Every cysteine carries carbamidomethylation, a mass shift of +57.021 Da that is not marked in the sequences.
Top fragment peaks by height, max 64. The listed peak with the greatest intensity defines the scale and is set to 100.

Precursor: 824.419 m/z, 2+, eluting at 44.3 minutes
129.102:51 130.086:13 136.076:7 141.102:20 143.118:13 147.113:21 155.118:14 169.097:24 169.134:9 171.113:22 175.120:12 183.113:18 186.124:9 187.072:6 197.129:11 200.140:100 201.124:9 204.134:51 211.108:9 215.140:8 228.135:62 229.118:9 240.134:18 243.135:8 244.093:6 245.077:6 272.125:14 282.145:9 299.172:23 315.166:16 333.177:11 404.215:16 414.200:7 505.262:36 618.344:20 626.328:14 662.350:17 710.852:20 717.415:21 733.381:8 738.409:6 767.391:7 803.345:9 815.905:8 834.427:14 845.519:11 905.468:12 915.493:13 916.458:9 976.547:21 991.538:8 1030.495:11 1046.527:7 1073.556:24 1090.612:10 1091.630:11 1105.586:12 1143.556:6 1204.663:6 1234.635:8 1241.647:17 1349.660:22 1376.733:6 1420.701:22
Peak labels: 147.113 -> y1+, 204.134 -> y2+, 333.177 -> y3+, 404.215 -> y4+, 505.262 -> y5+, 618.344 -> y6+, 717.415 -> y7+, 976.547 -> y9+, 1105.586 -> y10+, 1234.635 -> y11+, 1349.660 -> y12+, 1420.701 -> y13+, 710.852 -> y13++, 767.391 -> y14++, 228.135 -> b2+, 299.172 -> b3+, 414.200 -> b4+, 1030.495 -> b9+, 129.102 -> y1-H2O+, 130.086 -> y1-NH3+, 186.124 -> y2-H2O+, 315.166 -> y3-H2O+, 211.108 -> b2-NH3+, 282.145 -> b3-NH3+, 200.140 -> a2+, 815.905 -> precursor-NH3++, 187.072 -> int. AD, 197.129 -> int. IT-H2O, 215.140 -> int. IT, 245.077 -> int. DE
Rank 1: NLADEEMKVITAEGK, probability 99%
Mods: none | Formula: C69H118N18O26S | Calculated monoisotopic mass: 1646.8185 Da | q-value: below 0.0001 | Precursor neutral mass: 1646.823 Da | Order not fixed by the main ion series: M7-K8
Probably mixed in: ELVETWSEQGAPAPAATAGTVTER, charge 3, m/z 824.41; its peaks: 175.120 -> y1+, 243.135 -> b2+, 662.350 -> y6+, 733.381 -> y7+, 834.427 -> y8+, 905.468 -> y9+, 1073.556 -> y11+, 1241.647 -> y13+

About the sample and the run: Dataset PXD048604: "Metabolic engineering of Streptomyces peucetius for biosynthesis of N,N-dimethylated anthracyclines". Material from Streptomyces peucetius subsp. caesius was analysed. Digestion enzyme: trypsin. The measurements used Q Exactive HF as the mass spectrometer and HCD for fragmentation.